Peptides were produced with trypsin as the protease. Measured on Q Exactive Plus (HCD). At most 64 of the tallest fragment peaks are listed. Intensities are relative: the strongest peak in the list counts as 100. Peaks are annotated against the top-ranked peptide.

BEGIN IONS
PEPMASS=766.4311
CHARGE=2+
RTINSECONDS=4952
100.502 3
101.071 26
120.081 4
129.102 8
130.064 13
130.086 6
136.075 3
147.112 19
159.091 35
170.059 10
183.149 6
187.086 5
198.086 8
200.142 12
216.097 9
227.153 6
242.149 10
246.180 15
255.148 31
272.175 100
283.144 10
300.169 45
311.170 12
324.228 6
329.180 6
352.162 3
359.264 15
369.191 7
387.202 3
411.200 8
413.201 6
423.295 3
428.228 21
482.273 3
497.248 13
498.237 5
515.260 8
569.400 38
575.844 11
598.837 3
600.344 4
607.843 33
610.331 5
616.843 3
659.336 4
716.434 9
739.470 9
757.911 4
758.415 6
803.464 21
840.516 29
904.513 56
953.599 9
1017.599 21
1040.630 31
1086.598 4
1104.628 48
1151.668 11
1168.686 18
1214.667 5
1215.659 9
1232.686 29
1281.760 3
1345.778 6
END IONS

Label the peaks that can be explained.
y1+ 147.112
y2+ 246.180
y3+ 359.264
y5+ 569.400
y6+ 716.434
y7+ 803.464
y8+ 904.513
y9+ 1017.599
y10+ 1104.628
y11+ 1232.686
y11++ 616.843
y12+ 1345.778
b2+ 300.169
b3+ 428.228
b4+ 515.260
y1-H2O+ 129.102
y1-NH3+ 130.086
y7-CH4SO+ 739.470
y8-CH4SO+ 840.516
y9-CH4SO+ 953.599
y10-CH4SO+ 1040.630
y11-CH4SO+ 1168.686
y11-H2O+ 1214.667
y11-NH3+ 1215.659
y11-H2O++ 607.843
b3-NH3+ 411.200
b4-H2O+ 497.248
b4-NH3+ 498.237
b5-H2O+ 610.331
a2+ 272.175
precursor-NH3++ 757.911
internal QS-H2O 198.086
internal QS 216.097
internal LQ 242.149
internal LQS-H2O 311.170
internal PIL 324.228
internal LQS 329.180
internal PILV 423.295
Imm-Q 101.071
Imm-W 159.091
precursor-NH3++ M+1 758.415

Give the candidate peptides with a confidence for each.
* WLQSITSM(ox)PILVK	very high